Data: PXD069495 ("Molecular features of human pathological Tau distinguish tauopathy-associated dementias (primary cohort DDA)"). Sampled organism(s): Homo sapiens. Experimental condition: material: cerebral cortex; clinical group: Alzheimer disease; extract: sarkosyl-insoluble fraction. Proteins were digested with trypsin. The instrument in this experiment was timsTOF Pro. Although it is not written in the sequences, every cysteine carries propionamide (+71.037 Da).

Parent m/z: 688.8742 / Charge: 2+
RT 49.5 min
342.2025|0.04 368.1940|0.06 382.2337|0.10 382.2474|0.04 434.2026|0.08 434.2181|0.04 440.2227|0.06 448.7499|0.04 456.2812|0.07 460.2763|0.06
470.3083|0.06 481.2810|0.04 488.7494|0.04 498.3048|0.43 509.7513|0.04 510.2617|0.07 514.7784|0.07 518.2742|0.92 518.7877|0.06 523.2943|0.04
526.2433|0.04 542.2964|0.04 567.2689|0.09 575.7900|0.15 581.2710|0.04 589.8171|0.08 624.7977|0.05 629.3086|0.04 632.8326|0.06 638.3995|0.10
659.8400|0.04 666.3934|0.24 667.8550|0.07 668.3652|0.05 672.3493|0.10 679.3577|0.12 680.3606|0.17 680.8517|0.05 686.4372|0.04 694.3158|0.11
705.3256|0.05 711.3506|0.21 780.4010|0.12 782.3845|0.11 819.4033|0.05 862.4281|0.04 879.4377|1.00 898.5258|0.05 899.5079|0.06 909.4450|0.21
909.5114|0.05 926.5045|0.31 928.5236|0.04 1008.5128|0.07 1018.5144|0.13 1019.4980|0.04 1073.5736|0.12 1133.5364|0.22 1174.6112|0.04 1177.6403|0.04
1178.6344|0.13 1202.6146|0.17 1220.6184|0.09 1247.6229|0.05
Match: LIDRPAPYFER
Certainty: firm
Theoretical neutral mass: 1375.7248 Da
Precursor mass error: +6.5 ppm
Protein: Band 4.1-like protein 3 (EPB41L3, Q9Y2J2)
Residues: 422-432
Taxon: Homo sapiens
Neutral mass: 1375.734 Da
Specificity: one end was not made by the enzyme
Residues the ladder does not order: P7-Y8
Labelled peaks:
342.2025|0.04(b3) 368.1940|0.06(?) 382.2337|0.10(?) 382.2474|0.04(?) 434.2026|0.08(y3-NH3) 434.2181|0.04(?) 440.2227|0.06(y7++) 448.7499|0.04(?) 456.2812|0.07(?) 460.2763|0.06(?)
470.3083|0.06(a4) 481.2810|0.04(b4-NH3) 488.7494|0.04(?) 498.3048|0.43(b4) 509.7513|0.04(?) 510.2617|0.07(?) 514.7784|0.07(?) 518.2742|0.92(y8++) 518.7877|0.06(?) 523.2943|0.04(?)
526.2433|0.04(?) 542.2964|0.04(?) 567.2689|0.09(y9-NH3++) 575.7900|0.15(y9++) 581.2710|0.04(?) 589.8171|0.08(?) 624.7977|0.05(?) 629.3086|0.04(?) 632.8326|0.06(?) 638.3995|0.10(a6)
659.8400|0.04(?) 666.3934|0.24(b6) 667.8550|0.07(?) 668.3652|0.05(?) 672.3493|0.10(?) 679.3577|0.12(?) 680.3606|0.17(precursor-NH3++) 680.8517|0.05(?) 686.4372|0.04(?) 694.3158|0.11(y5-NH3)
705.3256|0.05(PAPYFE internal) 711.3506|0.21(y5) 780.4010|0.12(?) 782.3845|0.11(y6) 819.4033|0.05(?) 862.4281|0.04(?) 879.4377|1.00(y7) 898.5258|0.05(?) 899.5079|0.06(?) 909.4450|0.21(?)
909.5114|0.05(?) 926.5045|0.31(b8) 928.5236|0.04(?) 1008.5128|0.07(?) 1018.5144|0.13(y8-NH3) 1019.4980|0.04(?) 1073.5736|0.12(b9) 1133.5364|0.22(y9-NH3) 1174.6112|0.04(?) 1177.6403|0.04(?)
1178.6344|0.13(?) 1202.6146|0.17(b10) 1220.6184|0.09(?) 1247.6229|0.05(?)